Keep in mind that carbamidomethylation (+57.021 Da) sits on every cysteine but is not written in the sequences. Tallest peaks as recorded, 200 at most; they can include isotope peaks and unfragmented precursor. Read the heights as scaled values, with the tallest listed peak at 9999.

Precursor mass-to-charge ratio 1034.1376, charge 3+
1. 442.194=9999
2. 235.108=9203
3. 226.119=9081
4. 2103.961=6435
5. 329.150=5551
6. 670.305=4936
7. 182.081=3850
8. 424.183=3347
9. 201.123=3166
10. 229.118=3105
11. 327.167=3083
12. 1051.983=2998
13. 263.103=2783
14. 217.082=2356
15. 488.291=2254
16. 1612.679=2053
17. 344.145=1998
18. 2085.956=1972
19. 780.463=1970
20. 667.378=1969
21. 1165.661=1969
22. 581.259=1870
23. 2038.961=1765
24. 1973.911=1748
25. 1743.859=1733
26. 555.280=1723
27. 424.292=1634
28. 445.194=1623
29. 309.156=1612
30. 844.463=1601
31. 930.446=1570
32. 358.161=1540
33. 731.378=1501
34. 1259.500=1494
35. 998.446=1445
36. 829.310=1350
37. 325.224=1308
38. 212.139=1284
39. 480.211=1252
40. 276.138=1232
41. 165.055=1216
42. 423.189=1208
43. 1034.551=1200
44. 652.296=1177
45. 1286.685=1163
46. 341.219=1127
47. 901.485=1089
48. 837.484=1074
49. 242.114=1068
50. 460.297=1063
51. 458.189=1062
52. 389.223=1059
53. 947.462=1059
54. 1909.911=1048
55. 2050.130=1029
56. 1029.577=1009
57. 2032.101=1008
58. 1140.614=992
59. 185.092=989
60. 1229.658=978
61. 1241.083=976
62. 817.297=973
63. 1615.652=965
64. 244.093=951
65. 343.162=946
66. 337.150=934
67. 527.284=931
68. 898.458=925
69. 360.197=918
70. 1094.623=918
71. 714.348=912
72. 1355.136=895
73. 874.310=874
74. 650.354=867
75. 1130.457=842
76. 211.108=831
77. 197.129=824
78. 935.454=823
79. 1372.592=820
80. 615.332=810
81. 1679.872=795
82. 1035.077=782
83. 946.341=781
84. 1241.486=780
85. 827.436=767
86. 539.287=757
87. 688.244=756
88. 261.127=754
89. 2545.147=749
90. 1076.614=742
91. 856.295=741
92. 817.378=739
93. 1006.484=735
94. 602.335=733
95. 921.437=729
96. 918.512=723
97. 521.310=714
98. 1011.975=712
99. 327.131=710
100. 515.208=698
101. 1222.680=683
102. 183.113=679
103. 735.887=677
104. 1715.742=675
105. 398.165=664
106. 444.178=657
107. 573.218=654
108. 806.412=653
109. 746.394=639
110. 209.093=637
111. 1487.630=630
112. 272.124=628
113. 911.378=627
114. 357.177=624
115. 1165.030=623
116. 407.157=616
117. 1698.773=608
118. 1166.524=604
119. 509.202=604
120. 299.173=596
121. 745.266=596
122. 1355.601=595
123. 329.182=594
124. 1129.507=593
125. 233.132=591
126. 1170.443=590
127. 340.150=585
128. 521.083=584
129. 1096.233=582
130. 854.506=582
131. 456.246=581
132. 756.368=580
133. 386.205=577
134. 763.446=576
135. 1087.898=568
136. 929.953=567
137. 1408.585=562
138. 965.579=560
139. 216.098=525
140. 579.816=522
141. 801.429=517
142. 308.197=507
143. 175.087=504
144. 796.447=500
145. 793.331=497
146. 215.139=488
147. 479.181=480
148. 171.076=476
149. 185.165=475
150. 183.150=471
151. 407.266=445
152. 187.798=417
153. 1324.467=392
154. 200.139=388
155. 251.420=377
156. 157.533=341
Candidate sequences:
#1 KM(ox)IVNELGKEAGPSSADDDEPQTDIDFY (99%)
PTMs: oxidation on M2
Elemental formula: C132H202N32O52S
Calculated monoisotopic mass: 3099.3867 Da
Mass error: +1.4 ppm
Matched intensity: 49%
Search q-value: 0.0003
From protein: Eukaryotic translation initiation factor 3 subunit L (eif-3.L, Q95QW0)
Position in protein: 467-494
Species: Caenorhabditis elegans
Measured neutral mass: 3099.391 Da
Order not shown by the fragments: K1-M2, P13-S14, S15-D17, P21-I25
Explained peaks: 182.081 -> y1, 212.139 -> b2-CH4SO, 226.119 -> internal AGP, 242.114 -> internal GPS, 272.124 -> internal PSS, 276.138 -> b2, 309.156 -> internal PQT-H2O, 325.224 -> b3-CH4SO, 327.167 -> internal PQT, 329.150 -> y2, 329.182 -> internal KEA, 343.162 -> internal VNE, 344.145 -> internal DID, 357.177 -> internal NEL, 360.197 -> internal M(ox)IV, 386.205 -> internal GKEA, 389.223 -> b3, 424.292 -> b4-CH4SO, 442.194 -> internal PQTD, 444.178 -> y3, 445.194 -> internal TDID, 456.246 -> internal IVNE, 458.189 -> internal PSSAD, 460.297 -> a4, 488.291 -> b4, 555.280 -> internal PQTDI, 573.218 -> internal PSSADD, 579.816 -> b10²⁺, 602.335 -> b5, 615.332 -> b11²⁺, 667.378 -> b6-CH4SO, 670.305 -> internal PQTDID, 714.348 -> b6-NH3, 731.378 -> b6, 735.887 -> b14²⁺, 780.463 -> b7-CH4SO, 806.412 -> b16-NH3²⁺, 827.436 -> b7-NH3, 837.484 -> b8-CH4SO, 844.463 -> b7, 901.485 -> b8, 921.437 -> b18-NH3²⁺, 929.953 -> b18²⁺, 965.579 -> b9-CH4SO, 998.446 -> y8, 1029.577 -> b9, 1051.983 -> b20²⁺, 1094.623 -> b10-CH4SO, 1140.614 -> b10-H2O, 1165.661 -> b11-CH4SO, 1222.680 -> b12-CH4SO, 1229.658 -> b11, 1286.685 -> b12, 1679.872 -> b17-CH4SO, 1743.859 -> b17, 1909.911 -> b19-CH4SO, 1973.911 -> b19, 2038.961 -> b20-CH4SO

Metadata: This sample is of Caenorhabditis elegans origin. The digestion used chymotrypsin.